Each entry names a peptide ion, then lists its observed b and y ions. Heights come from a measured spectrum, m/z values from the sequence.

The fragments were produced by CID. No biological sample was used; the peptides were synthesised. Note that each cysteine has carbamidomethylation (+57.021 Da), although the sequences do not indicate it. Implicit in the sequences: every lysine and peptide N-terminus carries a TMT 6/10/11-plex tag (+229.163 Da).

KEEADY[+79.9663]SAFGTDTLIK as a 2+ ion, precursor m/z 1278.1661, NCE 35
376.276 Th, 17 y1
489.360 Th, 10 y2
562.332 Th, 2 y8^2
587.428 Th, 13 b1
602.444 Th, 6 y3
703.492 Th, 60 y4
716.471 Th, 22 b2
790.376 Th, 3 b9^2
818.518 Th, 10 y5
820.395 Th, 1 y12^2
845.513 Th, 26 b3
916.550 Th, 14 b4
919.566 Th, 7 y6
920.434 Th, 3 y14^2
926.924 Th, 6 b12^2
976.588 Th, 27 y7
977.448 Th, 10 b13^2
984.956 Th, 6 y15^2
1031.577 Th, 100 b5
1033.990 Th, 10 b14^2
1090.532 Th, 6 b15^2
1123.656 Th, 16 y8
1194.693 Th, 14 y9
1281.725 Th, 4 y10
1361.639 Th, 4 b7
1432.676 Th, 10 b8
1524.755 Th, 34 y11
1579.745 Th, 15 b9
1636.766 Th, 3 b10
1639.782 Th, 9 y12
1710.819 Th, 12 y13
1737.814 Th, 2 b11
1839.861 Th, 4 y14
1852.841 Th, 39 b12
1953.888 Th, 1 b13
1968.904 Th, 4 y15

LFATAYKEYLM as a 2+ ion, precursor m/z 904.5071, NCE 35
343.254 Th, 12 b1
490.323 Th, 12 b2
561.360 Th, 11 b3
627.387 Th, 17 b7^2
662.407 Th, 10 b4
691.908 Th, 61 b8^2
733.445 Th, 12 b5
773.440 Th, 100 b9^2
829.982 Th, 99 b10^2
912.506 Th, 6 y5
1075.570 Th, 13 y6
1146.607 Th, 11 y7
1247.654 Th, 13 y8
1253.766 Th, 1 b7
1318.691 Th, 12 y9
1465.760 Th, 14 y10

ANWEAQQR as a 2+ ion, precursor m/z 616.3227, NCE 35
175.119 Th, 2 y1
251.640 Th, 2 y4^2
301.207 Th, 12 b1
303.178 Th, 3 y2
415.250 Th, 17 b2
431.236 Th, 4 y3
502.273 Th, 68 y4
601.330 Th, 17 b3
631.316 Th, 9 y5
730.372 Th, 100 b4
801.409 Th, 35 b5
817.395 Th, 15 y6
929.468 Th, 30 b6
931.438 Th, 29 y7
1057.526 Th, 20 b7

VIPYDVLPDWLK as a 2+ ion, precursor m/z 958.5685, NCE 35
329.239 Th, 34 b1
376.276 Th, 23 y1
442.323 Th, 59 b2
489.360 Th, 10 y2
675.439 Th, 78 y3
702.439 Th, 5 b4
790.466 Th, 3 y4
794.453 Th, 10 y11^2
817.466 Th, 67 b5
887.519 Th, 69 y5
916.534 Th, 30 b6
1000.603 Th, 21 y6
1029.618 Th, 37 b7
1099.671 Th, 52 y7
1214.698 Th, 8 y8
1241.698 Th, 39 b9
1377.762 Th, 3 y9
1427.777 Th, 2 b10
1474.814 Th, 100 y10
1540.861 Th, 6 b11
1587.898 Th, 15 y11

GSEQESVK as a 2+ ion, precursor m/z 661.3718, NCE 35
287.192 Th, 12 b1
346.213 Th, 9 y4^2
374.224 Th, 19 b2
376.276 Th, 98 y1
475.344 Th, 53 y2
503.266 Th, 72 b3
518.280 Th, 7 y7^2
562.376 Th, 100 y3
631.325 Th, 60 b4
691.419 Th, 30 y4
760.367 Th, 77 b5
819.477 Th, 56 y5
847.399 Th, 42 b6
946.468 Th, 47 b7
948.520 Th, 12 y6
1035.552 Th, 19 y7

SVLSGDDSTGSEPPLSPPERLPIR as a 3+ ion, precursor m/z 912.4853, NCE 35
317.202 Th, 2 b1
327.724 Th, 2 y5^2
385.256 Th, 1 y3
416.271 Th, 3 b2
489.298 Th, 3 y8^2
498.340 Th, 2 y4
529.355 Th, 5 b3
532.814 Th, 1 y9^2
616.387 Th, 2 b4
637.883 Th, 2 y11^2
654.441 Th, 2 y5
686.409 Th, 100 y12^2
788.435 Th, 12 b6
822.957 Th, 2 y15^2
880.536 Th, 4 y7
916.997 Th, 3 y17^2
974.510 Th, 11 y18^2
977.589 Th, 3 y8
990.494 Th, 2 b8
1060.535 Th, 4 y20^2
1064.621 Th, 1 y9
1091.542 Th, 2 b9
1104.051 Th, 7 y21^2
1119.558 Th, 2 b20^2
1148.563 Th, 1 b10
1160.593 Th, 9 y22^2
1176.100 Th, 3 b21^2
1210.127 Th, 4 y23^2
1235.595 Th, 2 b11
1281.168 Th, 8 b23^2
1364.638 Th, 28 b12
1371.811 Th, 2 y12
1758.859 Th, 1 b16

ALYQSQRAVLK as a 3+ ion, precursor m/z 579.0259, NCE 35
301.207 Th, 30 b1
376.276 Th, 75 y1
408.287 Th, 5 y5^2
414.291 Th, 70 b2
472.316 Th, 15 y6^2
489.360 Th, 100 y2
515.832 Th, 20 y7^2
538.806 Th, 95 b7^2
588.428 Th, 40 y3
623.859 Th, 25 b9^2
659.465 Th, 90 y4
661.393 Th, 55 y9^2
680.401 Th, 45 b10^2
705.413 Th, 55 b4
717.935 Th, 100 y10^2
792.445 Th, 55 b5
920.504 Th, 15 b6

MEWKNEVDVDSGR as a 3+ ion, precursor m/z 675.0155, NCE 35
319.172 Th, 76 y3
361.211 Th, 4 b1
434.199 Th, 2 y4
490.253 Th, 16 b2
533.268 Th, 47 y5
638.842 Th, 20 b6^2
648.295 Th, 7 y6
688.376 Th, 4 b7^2
745.889 Th, 69 b8^2
747.363 Th, 100 y7
767.397 Th, 9 y11^2
831.918 Th, 4 y12^2
852.937 Th, 69 b10^2
876.406 Th, 2 y8
896.453 Th, 4 b11^2
924.964 Th, 9 b12^2
990.449 Th, 2 y9